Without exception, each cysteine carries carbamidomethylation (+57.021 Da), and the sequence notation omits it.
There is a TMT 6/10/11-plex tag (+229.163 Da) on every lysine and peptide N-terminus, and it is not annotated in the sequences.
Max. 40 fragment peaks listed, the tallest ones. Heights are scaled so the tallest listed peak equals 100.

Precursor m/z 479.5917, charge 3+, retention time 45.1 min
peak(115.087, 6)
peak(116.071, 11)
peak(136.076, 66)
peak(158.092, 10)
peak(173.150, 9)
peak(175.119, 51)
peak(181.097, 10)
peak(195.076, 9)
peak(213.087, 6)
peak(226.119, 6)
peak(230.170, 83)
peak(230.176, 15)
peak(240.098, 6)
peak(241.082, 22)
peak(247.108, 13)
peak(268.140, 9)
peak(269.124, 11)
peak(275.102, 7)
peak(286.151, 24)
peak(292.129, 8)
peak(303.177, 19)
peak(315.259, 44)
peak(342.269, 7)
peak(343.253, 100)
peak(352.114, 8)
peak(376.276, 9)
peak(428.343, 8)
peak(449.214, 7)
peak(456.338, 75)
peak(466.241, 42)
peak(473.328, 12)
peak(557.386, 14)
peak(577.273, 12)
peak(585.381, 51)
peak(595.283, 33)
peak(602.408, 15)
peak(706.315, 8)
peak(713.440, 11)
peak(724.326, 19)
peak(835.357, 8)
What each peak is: 175.119 y1; 303.177 y2; 466.241 y3; 595.283 y4; 724.326 y5; 343.253 b1; 456.338 b2; 585.381 b3; 713.440 b4; 158.092 y1-17; 286.151 y2-17; 449.214 y3-17; 577.273 y4-18; 706.315 y5-18; 835.357 y6-17; 315.259 a1; 428.343 a2; 557.386 a3; 292.129 int YQ; 136.076 immonium Y; 230.170 intact tag
First choice: ILEQEEYQR (99%)
Mods: only the fixed ones
Chemical formula: C60[13C]4H102N15[15N]O21
Mass error: +1.6 ppm
Explained intensity: 78%

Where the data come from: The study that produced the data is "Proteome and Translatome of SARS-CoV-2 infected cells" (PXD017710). The sample material stems from Homo sapiens. The sample: run type: fraction series; material: cells; fraction: 1. The enzyme used for digestion was trypsin. Spectra were recorded on Q Exactive HF using HCD fragmentation.